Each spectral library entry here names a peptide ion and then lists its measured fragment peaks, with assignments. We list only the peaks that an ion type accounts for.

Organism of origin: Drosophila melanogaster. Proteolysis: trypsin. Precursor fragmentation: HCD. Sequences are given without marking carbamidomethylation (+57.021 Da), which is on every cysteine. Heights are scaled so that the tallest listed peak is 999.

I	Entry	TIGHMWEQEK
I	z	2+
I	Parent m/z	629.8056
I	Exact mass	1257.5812
mass, int, ion
110.0720, 279, imm(H)
129.1029, 261, y1-H2O+
130.0870, 124, y1-NH3+
147.1134, 219, y1+
187.1450, 999, a2+
215.1401, 130, b2+
326.1297, 130, internal GHM
409.2212, 380, b4+
494.2245, 126, y7++
522.7343, 190, y8++
719.3399, 293, y5+
850.3804, 462, y6+
1044.4624, 490, y8+
$$$$
ID confidence: 90%

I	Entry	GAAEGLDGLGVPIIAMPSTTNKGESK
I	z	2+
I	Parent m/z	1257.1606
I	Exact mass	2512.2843
mass, int, ion
258.1093, 53, internal AEG
329.1465, 56, b4+
395.2668, 53, internal PIIA
420.2104, 74, y4+
471.2574, 68, a6+
481.2421, 60, b6-H2O+
499.2524, 58, b6+
548.3051, 54, y5+
596.2706, 73, b7-H2O+
614.2811, 83, b7+
629.3270, 85, internal PSTTNK
653.2911, 83, b8-H2O+
671.3022, 60, b8+
756.3929, 58, a9+
763.3961, 64, y7+
766.3766, 96, b9-H2O+
784.3879, 107, b9+
823.3984, 132, b10-H2O+
841.4086, 147, b10+
912.4796, 81, a11+
922.4665, 256, b11-H2O+
940.4779, 242, b11+
1030.5210, 73, y10-H2O+
1048.5316, 767, y10+
1179.5720, 254, y11+
1250.6086, 248, y12+
1363.7000, 170, y13+
1555.8234, 56, y15-H2O+
1573.8334, 999, y15+
1729.9357, 129, y17+
$$$$
ID confidence: 99%